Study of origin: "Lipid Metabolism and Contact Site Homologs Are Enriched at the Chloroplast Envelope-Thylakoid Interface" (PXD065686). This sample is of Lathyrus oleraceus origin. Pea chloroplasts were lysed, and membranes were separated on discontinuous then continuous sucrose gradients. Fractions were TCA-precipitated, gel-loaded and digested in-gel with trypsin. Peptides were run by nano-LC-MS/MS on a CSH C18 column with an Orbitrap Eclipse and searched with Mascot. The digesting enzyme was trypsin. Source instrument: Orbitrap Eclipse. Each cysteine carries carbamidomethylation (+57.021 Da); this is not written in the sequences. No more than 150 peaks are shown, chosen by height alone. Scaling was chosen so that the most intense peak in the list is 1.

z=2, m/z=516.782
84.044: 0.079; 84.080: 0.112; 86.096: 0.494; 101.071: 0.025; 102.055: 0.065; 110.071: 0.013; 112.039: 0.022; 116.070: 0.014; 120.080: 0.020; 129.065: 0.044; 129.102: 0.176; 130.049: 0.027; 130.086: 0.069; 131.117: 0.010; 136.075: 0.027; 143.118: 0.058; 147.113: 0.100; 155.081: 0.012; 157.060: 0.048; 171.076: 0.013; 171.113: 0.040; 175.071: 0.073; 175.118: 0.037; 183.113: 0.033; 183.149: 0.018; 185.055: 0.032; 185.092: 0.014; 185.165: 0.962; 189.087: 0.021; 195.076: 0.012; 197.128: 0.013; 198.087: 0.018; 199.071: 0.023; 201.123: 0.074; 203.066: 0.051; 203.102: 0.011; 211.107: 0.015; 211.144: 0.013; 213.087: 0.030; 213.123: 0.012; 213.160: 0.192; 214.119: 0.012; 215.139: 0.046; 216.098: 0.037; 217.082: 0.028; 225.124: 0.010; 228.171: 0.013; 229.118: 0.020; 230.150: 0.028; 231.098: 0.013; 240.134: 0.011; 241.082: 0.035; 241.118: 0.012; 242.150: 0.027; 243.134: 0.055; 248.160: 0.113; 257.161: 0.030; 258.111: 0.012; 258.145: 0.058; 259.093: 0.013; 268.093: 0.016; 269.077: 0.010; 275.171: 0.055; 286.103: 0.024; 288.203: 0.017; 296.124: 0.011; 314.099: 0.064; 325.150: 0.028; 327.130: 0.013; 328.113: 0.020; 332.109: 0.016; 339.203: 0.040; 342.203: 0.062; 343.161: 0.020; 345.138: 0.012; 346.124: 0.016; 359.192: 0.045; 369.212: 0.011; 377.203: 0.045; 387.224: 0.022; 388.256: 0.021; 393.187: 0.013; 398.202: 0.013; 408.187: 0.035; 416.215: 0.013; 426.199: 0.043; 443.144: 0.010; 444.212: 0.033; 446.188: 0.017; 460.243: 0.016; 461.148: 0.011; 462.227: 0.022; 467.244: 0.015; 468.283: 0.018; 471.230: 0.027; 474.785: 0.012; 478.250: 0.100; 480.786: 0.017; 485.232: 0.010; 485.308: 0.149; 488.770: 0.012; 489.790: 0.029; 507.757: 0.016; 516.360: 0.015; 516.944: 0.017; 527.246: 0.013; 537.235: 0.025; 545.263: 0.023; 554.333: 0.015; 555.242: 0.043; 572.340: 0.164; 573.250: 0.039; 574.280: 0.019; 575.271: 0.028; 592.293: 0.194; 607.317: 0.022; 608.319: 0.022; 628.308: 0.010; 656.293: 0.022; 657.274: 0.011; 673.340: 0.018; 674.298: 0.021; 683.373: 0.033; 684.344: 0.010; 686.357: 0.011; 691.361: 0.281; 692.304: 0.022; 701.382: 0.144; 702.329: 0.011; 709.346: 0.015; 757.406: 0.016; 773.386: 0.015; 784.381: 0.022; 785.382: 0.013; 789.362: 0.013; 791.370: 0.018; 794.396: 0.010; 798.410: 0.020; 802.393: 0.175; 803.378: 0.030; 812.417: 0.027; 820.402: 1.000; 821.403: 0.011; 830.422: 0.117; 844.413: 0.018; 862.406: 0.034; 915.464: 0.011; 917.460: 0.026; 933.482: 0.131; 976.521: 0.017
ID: VIEVNTETK (prob. 99%)
Modified residues: none | Theoretical neutral mass: 1031.5499 Da | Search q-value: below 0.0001 | Protein match: Elongation factor Ts, mitochondrial (EFTS, A0A9D4YQ80) | Species: Pisum sativum
Peak identities: 147.11 y1+, 248.16 y2+, 377.20 y3+, 478.25 y4+, 592.29 y5+, 691.36 y6+, 820.40 y7+, 933.48 y8+, 467.24 y8++, 213.16 b2+, 342.20 b3+, 129.10 y1-H2O+, 130.09 y1-NH3+, 230.15 y2-H2O+, 359.19 y3-H2O+, 460.24 y4-H2O+, 574.28 y5-H2O+, 575.27 y5-NH3+, 802.39 y7-H2O+, 803.38 y7-NH3+, 185.17 a2+, 198.09 int. NT-H2O, 201.12 int. EV-CO, 203.10 int. TE-CO, 211.11 int. EV-H2O, 213.09 int. TE-H2O, 214.12 int. VN, 215.14 int. IE-CO, 216.10 int. NT, 225.12 int. IE-H2O, 229.12 int. EV, 231.10 int. TE, 243.13 int. IE, 325.15 int. EVN-H2O, 327.13 int. NTE-H2O, 343.16 int. EVN, 345.14 int. NTE, 446.19 int. NTET, 84.04 immonium E-H2O, 84.08 immonium K-NH3, 86.10 immonium L/I, 102.06 immonium E, 821.40 y7+ isotope